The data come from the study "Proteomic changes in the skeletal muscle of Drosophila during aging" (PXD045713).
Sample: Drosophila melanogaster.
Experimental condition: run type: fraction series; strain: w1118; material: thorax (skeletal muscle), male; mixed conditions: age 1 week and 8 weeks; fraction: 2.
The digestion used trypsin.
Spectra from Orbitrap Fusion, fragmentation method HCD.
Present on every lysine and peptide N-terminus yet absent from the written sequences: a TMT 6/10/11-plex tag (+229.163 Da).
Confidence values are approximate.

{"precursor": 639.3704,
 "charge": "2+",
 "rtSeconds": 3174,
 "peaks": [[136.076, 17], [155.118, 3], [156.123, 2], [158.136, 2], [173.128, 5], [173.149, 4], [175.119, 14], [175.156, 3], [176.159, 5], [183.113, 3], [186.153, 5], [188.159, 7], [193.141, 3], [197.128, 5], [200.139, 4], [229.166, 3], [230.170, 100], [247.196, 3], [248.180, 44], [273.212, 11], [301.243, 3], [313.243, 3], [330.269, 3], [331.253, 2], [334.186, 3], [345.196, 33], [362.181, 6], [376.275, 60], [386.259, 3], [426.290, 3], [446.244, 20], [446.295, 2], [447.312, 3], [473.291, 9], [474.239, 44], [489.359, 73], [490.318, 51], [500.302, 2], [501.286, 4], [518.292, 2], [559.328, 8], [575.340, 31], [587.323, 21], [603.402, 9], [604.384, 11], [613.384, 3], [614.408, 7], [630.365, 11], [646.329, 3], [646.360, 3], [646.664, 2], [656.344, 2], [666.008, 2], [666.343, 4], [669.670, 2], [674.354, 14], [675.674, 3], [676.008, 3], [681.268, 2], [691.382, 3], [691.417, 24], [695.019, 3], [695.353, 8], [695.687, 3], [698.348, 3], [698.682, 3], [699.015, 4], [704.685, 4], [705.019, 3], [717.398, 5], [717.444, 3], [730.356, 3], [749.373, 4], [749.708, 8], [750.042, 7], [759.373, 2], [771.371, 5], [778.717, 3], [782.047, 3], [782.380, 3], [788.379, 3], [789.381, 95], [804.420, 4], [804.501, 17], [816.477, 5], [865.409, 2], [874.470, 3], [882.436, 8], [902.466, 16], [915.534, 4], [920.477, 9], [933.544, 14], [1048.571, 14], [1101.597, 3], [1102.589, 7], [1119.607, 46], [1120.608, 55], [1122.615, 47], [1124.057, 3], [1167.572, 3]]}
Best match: DELSDLK [0.99]
Formula: C50[13C]8H98N10[15N]2O19
Precursor mass error: -1.4 ppm
Bond coverage: 6 of 6
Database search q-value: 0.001
Order not fixed by the main ion series: none
Marked peaks:
230.17 cleaved tag
789.38 b5
489.36 y2
376.28 y1
474.24 b2
345.20 b1
691.42 y4
587.32 b3
446.24 a2
804.50 y5
902.47 b6
933.54 y6
674.35 b4
604.38 y3
630.37 parent-H2O^2+
559.33 a3
771.37 b5-H2O
915.53 y6-H2O
874.47 a6
646.36 a4
656.34 b4-H2O